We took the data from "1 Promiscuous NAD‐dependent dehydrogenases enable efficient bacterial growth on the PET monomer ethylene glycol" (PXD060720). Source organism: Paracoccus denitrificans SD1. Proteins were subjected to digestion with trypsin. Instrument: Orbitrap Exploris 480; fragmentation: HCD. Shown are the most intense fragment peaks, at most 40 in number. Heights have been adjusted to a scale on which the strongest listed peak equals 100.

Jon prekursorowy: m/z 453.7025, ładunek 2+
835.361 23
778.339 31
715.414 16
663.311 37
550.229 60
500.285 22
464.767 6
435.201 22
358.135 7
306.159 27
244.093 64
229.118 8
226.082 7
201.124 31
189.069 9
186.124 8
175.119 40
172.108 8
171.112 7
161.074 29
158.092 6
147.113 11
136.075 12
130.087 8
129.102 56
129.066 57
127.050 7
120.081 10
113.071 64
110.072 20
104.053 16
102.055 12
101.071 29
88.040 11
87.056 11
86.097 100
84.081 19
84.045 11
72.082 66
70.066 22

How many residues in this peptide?
Residues: 8.

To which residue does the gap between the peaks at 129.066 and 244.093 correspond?
With a residue mass of 115.027, aspartate (D) matches the gap of 115.027.

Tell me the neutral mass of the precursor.
905.390 Da, where the mass equals 2 times (m/z − 1.00728).

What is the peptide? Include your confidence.
AGDLDEMR
Estimated confidence: high

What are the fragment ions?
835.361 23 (y7)
778.339 31 (y6)
715.414 16 (unknown)
663.311 37 (y5)
550.229 60 (y4)
500.285 22 (unknown)
464.767 6 (unknown)
435.201 22 (y3)
358.135 7 (unknown)
306.159 27 (y2)
244.093 64 (b3)
229.118 8 (int DL)
226.082 7 (b3-H2O)
201.124 31 (int DL-CO)
189.069 9 (unknown)
186.124 8 (unknown)
175.119 40 (y1)
172.108 8 (unknown)
171.112 7 (unknown)
161.074 29 (unknown)
158.092 6 (y1-NH3)
147.113 11 (unknown)
136.075 12 (unknown)
130.087 8 (unknown)
129.102 56 (unknown)
129.066 57 (b2)
127.050 7 (unknown)
120.081 10 (unknown)
113.071 64 (unknown)
110.072 20 (unknown)
104.053 16 (M immonium)
102.055 12 (E immonium)
101.071 29 (a2)
88.040 11 (D immonium)
87.056 11 (unknown)
86.097 100 (L/I immonium)
84.081 19 (unknown)
84.045 11 (E-H2O immonium)
72.082 66 (unknown)
70.066 22 (unknown)

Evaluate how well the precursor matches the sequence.
We calculate m/z 453.7029, so the error is -0.9 ppm.